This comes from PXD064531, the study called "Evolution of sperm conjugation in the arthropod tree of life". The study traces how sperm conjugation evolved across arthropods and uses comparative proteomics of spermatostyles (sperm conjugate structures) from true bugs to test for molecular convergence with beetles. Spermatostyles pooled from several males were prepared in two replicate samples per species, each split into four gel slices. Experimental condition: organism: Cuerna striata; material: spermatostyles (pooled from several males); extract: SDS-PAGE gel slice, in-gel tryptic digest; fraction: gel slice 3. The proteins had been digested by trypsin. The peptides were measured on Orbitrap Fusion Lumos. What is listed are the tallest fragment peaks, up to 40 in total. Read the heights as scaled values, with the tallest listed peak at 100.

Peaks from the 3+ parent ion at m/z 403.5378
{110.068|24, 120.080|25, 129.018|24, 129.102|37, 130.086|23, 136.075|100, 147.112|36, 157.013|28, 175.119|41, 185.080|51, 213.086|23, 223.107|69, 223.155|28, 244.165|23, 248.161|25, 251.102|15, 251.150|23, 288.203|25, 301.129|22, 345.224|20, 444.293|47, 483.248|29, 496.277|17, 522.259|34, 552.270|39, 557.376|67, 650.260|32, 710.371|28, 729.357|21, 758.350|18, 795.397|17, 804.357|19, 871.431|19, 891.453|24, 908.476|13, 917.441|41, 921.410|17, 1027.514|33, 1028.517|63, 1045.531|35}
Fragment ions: 147.11 = y1 | 795.40 = y7 | 908.48 = y8 | 1045.53 = y9 | 301.13 = b2 | 129.10 = y1-H2O | 130.09 = y1-NH3 | 891.45 = y8-NH3 | 1027.51 = y9-H2O | 1028.52 = y9-NH3 | 110.07 = imm H | 136.08 = imm Y
Leading candidate: YHLPESAIIK with a calcium ion in place of two protons (+37.947 Da) (unlocalised)
P(correct): 40%
Measured neutral mass: 1207.592 Da